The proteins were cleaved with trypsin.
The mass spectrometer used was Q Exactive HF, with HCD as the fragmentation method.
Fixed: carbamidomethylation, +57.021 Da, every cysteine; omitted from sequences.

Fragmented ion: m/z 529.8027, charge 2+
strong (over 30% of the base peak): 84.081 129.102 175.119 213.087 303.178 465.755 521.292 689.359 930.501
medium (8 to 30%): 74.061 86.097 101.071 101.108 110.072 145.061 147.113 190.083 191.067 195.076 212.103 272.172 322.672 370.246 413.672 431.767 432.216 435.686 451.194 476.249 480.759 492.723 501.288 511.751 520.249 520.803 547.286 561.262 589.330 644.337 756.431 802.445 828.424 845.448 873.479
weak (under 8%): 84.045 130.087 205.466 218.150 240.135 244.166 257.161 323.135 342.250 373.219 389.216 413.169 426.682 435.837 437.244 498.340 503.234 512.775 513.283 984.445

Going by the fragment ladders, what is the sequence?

The uncharged mass of the precursor at m/z 529.8027 (2+) is 1057.591 Da.

y ladder (C-terminus first), start = water + proton (19.018):
y1 175.119: +156.101 = R
y2 303.178: +128.059 = Q
y3 432.216: +129.038 = E
y4 561.262: +129.046 = E
y5 689.359: +128.097 = K
y6 802.445: +113.086 = L/I
y7 873.479: +71.034 = A
y8 930.501: +57.022 = G
Difference between MH+ and the last y ion: 128.10 = K

b series, reading in from the N-terminus, initial value a proton (1.007):
b(n) 257.161: +256.154 = a gap that fits K + Q (order open)
b(n) 370.246: +113.085 = L/I
b(n) 498.340: +128.094 = K
b(n) 756.431: +258.091 = maybe E + E
Step from the last b ion to MH+ less water: 284.16 = a gap that fits Q + R (order open)

Matched peptide: KGALKEEQR. Calculated mass: 1057.588 Da. The ladders do not distinguish L from I.

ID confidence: very high, 99%
Identified fragments:
* 84.045 = immonium E-H2O
* 84.081 = immonium K-NH3
* 86.097 = immonium L/I
* 101.071 = immonium Q
* 101.108 = a1
* 175.119 = y1
* 240.135 = b3-NH3
* 257.161 = b3
* 303.178 = y2
* 342.250 = a4
* 370.246 = b4
* 432.216 = y3
* 437.244 = y7++
* 465.755 = y8++
* 498.340 = b5
* 521.292 = prec-NH3++
* 561.262 = y4
* 689.359 = y5
* 756.431 = b7
* 802.445 = y6
* 873.479 = y7
* 930.501 = y8